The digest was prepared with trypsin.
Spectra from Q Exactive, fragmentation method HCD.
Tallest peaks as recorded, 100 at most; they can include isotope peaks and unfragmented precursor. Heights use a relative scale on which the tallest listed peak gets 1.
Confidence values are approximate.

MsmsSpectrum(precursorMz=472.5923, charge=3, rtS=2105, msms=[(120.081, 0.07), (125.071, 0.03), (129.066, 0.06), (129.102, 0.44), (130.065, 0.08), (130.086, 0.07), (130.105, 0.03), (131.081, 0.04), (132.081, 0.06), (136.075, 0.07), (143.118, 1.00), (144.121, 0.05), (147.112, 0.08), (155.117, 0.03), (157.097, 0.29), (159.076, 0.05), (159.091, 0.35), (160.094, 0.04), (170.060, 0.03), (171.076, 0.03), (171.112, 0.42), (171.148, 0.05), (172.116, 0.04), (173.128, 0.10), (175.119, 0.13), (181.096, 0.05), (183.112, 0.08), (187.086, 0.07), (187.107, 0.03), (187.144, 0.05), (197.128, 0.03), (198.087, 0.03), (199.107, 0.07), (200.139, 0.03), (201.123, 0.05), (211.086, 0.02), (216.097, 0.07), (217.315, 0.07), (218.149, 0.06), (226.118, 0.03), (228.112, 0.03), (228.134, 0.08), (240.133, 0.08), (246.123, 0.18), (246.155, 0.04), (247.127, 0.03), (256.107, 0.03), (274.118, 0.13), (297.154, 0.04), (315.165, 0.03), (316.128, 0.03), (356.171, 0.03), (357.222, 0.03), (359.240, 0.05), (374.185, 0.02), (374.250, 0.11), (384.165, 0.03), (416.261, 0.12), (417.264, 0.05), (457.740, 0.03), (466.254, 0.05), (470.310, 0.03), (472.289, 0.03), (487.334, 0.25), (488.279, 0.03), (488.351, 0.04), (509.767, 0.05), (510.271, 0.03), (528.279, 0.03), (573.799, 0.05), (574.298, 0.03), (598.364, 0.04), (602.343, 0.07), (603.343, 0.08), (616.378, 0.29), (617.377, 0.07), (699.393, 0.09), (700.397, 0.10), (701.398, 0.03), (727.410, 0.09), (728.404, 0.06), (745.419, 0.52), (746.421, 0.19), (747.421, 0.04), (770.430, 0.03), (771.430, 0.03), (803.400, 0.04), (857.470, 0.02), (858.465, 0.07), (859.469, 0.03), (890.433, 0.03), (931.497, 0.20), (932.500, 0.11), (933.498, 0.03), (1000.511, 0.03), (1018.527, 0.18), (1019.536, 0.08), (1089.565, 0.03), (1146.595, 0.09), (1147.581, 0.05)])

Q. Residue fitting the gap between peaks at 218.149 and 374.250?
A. The gap is 156.101, which matches arginine (R), residue mass 156.101.

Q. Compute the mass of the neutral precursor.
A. Taking the proton mass 1.00728 off the m/z and then multiplying by 3 gives 1414.755 Da.

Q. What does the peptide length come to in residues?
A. Residue count: 13.

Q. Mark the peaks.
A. 147.112 -> y1 | 218.149 -> y2 | 374.250 -> y3 | 487.334 -> y4 | 616.378 -> y5 | 745.419 -> y6 | 931.497 -> y7 | 466.254 -> y7²⁺ | 1018.527 -> y8 | 509.767 -> y8²⁺ | 1089.565 -> y9 | 1146.595 -> y10 | 573.799 -> y10²⁺ | 171.112 -> b2 | 129.102 -> y1-H2O | 130.086 -> y1-NH3 | 200.139 -> y2-H2O | 201.123 -> y2-NH3 | 357.222 -> y3-NH3 | 470.310 -> y4-NH3 | 598.364 -> y5-H2O | 727.410 -> y6-H2O | 457.740 -> y7-NH3²⁺ | 1000.511 -> y8-H2O | 143.118 -> a2 | 129.066 -> int. GA | 131.081 -> int. AS-CO | 157.097 -> int. VG | 159.076 -> int. AS | 198.087 -> int. GAS-H2O | 216.097 -> int. GAS | 228.134 -> int. VGA | 246.123 -> int. SW-CO | 256.107 -> int. SW-H2O | 274.118 -> int. SW | 315.165 -> int. VGAS | 316.128 -> int. WE | 528.279 -> int. EEIR | 159.091 -> imm(W) | 130.105 -> y1-H2O+i | 144.121 -> a2+i | 160.094 -> imm(W)+i | 172.116 -> b2+i | 247.127 -> int. SW-CO+i | 510.271 -> y8²⁺+i | 574.298 -> y10²⁺+i | 617.377 -> y5+i | 746.421 -> y6+i | 747.421 -> y6+2i | 932.500 -> y7+i | 933.498 -> y7+2i | 1019.536 -> y8+i

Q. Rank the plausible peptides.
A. AVVGASWEEIRAK
Match probability: 99%

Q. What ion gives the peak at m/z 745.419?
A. m/z 745.419: y6, the last 6 residues (EEIRAK), charge 1+.